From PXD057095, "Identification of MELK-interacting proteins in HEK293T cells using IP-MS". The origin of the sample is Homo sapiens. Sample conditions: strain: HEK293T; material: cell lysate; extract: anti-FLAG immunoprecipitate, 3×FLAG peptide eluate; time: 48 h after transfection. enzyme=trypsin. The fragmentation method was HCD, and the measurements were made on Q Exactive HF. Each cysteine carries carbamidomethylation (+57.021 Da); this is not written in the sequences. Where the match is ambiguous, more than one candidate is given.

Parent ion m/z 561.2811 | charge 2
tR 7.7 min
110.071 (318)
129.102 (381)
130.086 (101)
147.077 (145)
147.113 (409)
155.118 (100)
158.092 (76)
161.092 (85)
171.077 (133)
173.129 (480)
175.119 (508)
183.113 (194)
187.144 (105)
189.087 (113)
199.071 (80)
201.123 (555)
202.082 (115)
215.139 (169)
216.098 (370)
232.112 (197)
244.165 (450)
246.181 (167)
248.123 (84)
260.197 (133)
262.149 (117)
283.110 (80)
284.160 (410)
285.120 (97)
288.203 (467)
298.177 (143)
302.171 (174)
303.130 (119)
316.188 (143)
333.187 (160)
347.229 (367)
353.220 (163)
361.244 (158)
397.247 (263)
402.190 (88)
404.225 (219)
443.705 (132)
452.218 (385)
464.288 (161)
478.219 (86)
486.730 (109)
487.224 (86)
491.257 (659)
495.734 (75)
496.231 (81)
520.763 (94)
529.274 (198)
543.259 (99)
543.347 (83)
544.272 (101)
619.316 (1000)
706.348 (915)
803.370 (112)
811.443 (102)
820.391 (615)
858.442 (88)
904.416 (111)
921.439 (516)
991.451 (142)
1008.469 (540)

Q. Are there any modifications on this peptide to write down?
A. None.

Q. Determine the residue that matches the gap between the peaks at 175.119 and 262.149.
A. A gap of 87.030 fits serine (S), residue mass 87.032.

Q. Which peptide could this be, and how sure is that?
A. ISTNSGASAASR
Match confidence: 99%
Lower-ranked matches: none

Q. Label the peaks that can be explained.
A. y1 (175.119), y2 (262.149), y3 (333.187), y4 (404.225), y5 (491.257), y7 (619.316), y8 (706.348), y9 (820.391), y10 (921.439), y11 (1008.469), b2 (201.123), b3 (302.171), y1-NH3 (158.092), y9-NH3 (803.370), y9-NH3^2 (402.190), y10-NH3 (904.416), y10-H2O^2 (452.218), y11-NH3 (991.451), y11-H2O^2 (495.734), y11-NH3^2 (496.231), b2-H2O (183.113), b3-H2O (284.160), a2 (173.129), internal ST-CO (161.092), internal ST-H2O (171.077), internal ST (189.087), internal NS (202.082), internal TN (216.098), internal STN-H2O (285.120), internal STN (303.130)

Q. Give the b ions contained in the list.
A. b2 and b3.

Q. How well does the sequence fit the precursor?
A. Theory gives m/z 561.2809; the error is then +0.3 ppm.

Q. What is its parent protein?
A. TGF-beta-activated kinase 1 and MAP3K7-binding protein 2 (TAB2, Q9NYJ8), residues 409 to 420.

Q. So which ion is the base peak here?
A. m/z: 619.316 | Ion: y7 | Description: the last 7 residues (GASAASR), charge 1+